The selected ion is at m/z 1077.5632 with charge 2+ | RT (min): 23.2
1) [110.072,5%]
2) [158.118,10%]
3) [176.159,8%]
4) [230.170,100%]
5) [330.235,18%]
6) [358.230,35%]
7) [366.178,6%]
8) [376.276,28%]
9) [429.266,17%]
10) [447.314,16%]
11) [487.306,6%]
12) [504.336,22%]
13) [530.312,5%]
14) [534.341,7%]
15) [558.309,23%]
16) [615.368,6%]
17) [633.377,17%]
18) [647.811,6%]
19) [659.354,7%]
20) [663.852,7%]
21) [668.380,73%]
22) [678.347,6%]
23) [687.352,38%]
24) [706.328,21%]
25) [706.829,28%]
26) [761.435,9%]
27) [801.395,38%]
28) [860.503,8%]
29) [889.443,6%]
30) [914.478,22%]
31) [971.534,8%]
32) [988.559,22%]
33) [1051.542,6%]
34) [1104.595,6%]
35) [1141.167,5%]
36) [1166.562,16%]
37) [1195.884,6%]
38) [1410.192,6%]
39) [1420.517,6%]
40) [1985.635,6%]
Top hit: (+229.16)-QAEENLHDQVQEQK(+229.16)
Reliability: confident
Modified residues: a TMT 6/10/11-plex tag on the N-terminus and a TMT 6/10/11-plex tag on K14 | Molecular formula: C85[13C]8H150N24[15N]2O32 | Monoisotopic mass: 2153.1119 Da | Precursor error: -0.0 ppm | Explained intensity: 68% | Bonds covered: 13 of 13 | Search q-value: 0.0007 | Source protein: Early endosome antigen 1 (Eea1, Q8BL66) | Residues: 593-606 | Protein's organism: Mus musculus | Observed mass: 2153.112 Da
Matched peaks:
376.276: y1
504.336: y2
633.377: y3
761.435: y4
860.503: y5
988.559: y6
358.230: b1
429.266: b2
558.309: b3
687.352: b4
801.395: b5
914.478: b6
1051.542: b7
1166.562: b8
647.811: b9^2
487.306: y2-NH3
615.368: y3-H2O
971.534: y6-NH3
330.235: a1
530.312: a3
659.354: a4
366.178: LHD internal
110.072: imm(H)
230.170: intact tag

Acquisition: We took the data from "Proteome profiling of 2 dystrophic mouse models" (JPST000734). The biological source of the sample is Mus musculus. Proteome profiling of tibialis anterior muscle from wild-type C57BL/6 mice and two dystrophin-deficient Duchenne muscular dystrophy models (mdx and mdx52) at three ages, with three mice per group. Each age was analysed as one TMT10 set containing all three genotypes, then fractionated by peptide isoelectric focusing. Experimental condition: strain: C57BL/6 background; material: tibialis anterior muscle; health: mixed: healthy and Duchenne muscular dystrophy models; multiplexed genotypes: wild type, mdx, mdx52 (3 mice each); fraction: IEF fraction 41. The sample was digested using trypsin. Setup: Q Exactive, HCD.